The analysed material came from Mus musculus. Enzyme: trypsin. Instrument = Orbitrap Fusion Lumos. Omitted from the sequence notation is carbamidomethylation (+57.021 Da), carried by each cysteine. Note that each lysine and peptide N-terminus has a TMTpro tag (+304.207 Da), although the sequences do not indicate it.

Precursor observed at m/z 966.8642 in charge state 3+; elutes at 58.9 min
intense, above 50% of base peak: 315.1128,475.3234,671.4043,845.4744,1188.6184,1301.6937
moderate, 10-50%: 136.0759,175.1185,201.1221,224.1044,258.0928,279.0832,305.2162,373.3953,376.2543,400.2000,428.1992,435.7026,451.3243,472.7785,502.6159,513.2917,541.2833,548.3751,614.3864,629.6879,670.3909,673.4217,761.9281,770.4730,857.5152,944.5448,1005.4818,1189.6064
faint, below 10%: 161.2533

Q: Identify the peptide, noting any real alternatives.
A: AVPTGDVEDLPCGLLLSSVGYK
Certainty: 99%
Runners-up: none found

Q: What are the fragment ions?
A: 136.0759 immonium Y, 258.0928 internal PC, 305.2162 whole tag, 315.1128 internal PCG, 376.2543 b1+, 428.1992 internal LPCG, 451.3243 y1+, 472.7785 y6++, 475.3234 b2+, 541.2833 internal PCGLL, 614.3864 y2+, 671.4043 y3+, 673.4217 b4+, 770.4730 y4+, 845.4744 b6+, 857.5152 y5+, 944.5448 b7+, 1188.6184 b9+, 1301.6937 b10+

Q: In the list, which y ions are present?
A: y1, y2, y3, y4, y5 and y6.